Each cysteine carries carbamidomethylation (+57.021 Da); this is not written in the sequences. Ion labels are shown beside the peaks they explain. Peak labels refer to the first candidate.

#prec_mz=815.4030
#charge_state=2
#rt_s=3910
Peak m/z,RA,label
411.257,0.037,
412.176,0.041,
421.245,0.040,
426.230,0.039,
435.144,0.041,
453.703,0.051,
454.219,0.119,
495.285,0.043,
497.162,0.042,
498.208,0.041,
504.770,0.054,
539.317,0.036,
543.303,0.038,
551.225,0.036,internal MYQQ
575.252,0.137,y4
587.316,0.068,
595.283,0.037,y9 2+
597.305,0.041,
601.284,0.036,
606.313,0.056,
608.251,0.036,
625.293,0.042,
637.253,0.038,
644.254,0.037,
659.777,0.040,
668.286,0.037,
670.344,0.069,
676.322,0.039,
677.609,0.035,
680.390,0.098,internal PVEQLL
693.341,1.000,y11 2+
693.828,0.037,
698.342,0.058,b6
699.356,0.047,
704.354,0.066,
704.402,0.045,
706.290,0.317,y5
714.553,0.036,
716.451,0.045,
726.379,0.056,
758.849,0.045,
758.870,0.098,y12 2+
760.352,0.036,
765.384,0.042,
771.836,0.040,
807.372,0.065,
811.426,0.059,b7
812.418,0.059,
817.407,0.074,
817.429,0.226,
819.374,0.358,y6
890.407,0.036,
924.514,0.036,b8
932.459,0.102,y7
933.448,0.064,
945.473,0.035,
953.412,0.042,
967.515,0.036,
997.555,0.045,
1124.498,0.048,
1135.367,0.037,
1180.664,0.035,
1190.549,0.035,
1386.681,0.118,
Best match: LMPVEQLLMYQQH (prob. 0.99)
PTMs: none | Calculated monoisotopic mass: 1628.8055 Da | Mass error: -8.6 ppm | Share of listed intensity explained: 47% | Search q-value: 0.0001 | Observed mass: 1628.791 Da

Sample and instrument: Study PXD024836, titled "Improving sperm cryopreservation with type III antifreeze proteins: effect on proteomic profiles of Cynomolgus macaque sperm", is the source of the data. Conditions of this sample: organism: Macaca fascicularis; material: sperm. Peptides were produced with trypsin as the protease. Instrument | timsTOF Pro.